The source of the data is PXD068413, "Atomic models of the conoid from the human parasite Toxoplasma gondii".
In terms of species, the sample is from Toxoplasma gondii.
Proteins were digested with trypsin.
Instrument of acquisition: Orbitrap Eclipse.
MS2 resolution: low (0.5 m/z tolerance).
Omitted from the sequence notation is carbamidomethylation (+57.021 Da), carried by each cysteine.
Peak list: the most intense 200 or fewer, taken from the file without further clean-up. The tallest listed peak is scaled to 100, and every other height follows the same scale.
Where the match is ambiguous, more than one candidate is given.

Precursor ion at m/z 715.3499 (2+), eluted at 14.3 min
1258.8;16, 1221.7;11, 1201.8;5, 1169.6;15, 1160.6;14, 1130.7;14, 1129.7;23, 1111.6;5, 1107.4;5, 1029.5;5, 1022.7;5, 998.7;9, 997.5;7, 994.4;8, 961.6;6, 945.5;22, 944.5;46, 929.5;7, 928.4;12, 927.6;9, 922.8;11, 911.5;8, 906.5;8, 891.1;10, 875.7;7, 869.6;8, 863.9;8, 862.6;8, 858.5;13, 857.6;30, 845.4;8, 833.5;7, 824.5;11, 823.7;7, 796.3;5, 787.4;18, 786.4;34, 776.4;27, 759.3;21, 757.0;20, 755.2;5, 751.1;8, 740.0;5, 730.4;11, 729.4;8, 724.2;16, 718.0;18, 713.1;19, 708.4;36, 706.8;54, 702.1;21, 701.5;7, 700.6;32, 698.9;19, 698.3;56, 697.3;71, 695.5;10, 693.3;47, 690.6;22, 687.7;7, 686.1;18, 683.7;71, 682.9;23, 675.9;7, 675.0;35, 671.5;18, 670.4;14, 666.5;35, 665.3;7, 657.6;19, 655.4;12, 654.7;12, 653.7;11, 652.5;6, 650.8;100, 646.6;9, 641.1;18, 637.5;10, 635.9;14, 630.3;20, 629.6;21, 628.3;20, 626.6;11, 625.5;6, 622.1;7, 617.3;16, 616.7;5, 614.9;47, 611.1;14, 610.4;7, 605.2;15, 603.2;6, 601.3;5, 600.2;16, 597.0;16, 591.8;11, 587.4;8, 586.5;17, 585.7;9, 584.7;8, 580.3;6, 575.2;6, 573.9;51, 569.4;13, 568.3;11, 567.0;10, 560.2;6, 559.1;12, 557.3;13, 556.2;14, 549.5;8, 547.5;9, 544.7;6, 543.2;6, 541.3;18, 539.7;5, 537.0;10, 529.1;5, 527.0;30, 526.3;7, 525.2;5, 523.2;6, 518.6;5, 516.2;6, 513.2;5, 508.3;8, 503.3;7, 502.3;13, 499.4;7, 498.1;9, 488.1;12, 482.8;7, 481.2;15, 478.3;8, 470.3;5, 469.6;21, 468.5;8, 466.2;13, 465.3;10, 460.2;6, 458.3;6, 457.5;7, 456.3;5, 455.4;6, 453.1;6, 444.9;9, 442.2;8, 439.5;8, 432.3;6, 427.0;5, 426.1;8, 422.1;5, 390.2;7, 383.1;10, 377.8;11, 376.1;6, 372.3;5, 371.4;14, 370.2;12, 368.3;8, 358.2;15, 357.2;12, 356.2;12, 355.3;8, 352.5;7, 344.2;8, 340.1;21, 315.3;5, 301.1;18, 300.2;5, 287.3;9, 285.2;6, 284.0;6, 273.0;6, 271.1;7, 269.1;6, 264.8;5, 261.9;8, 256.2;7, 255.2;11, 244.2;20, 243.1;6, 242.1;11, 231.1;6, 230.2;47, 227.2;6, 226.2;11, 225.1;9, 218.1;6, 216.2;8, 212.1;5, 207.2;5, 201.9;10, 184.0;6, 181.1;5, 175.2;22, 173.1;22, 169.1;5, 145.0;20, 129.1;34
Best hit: TAGAGQSAGVQEEPK
Confidence: firm
Modifications: none
Chemical formula: C58H96N18O24
Theoretical neutral mass: 1428.6845 Da
Precursor error: +0.5 ppm
Intensity explained: 19%
Bond coverage: 11 of 14
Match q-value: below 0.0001
Protein: Uncharacterized protein (TGME49_247050, S8EV82)
Residues: 713-727
Observed mass: 1428.685 Da
Fragment assignments: 706.8 [precursor-H2O^2], 230.2 [b3], 944.5 [y9], 786.4 [y7], 129.1 [y1-H2O], 857.6 [y8], 1129.7 [y11], 945.5 [y9 M+1], 173.1 [b2], 244.2 [y2], 630.3 [y5], 787.4 [y7 M+1], 301.1 [b4], 358.2 [b5], 1130.7 [y11 M+1], 502.3 [y4], 858.5 [y8 M+1], 928.4 [b11], 356.2 [y3-NH3], 226.2 [y2-H2O], 355.3 [y3-H2O], 729.4 [y6], 911.5 [b11-NH3], 929.5 [b11 M+1], 212.1 [b3-H2O], 1111.6 [y11-H2O]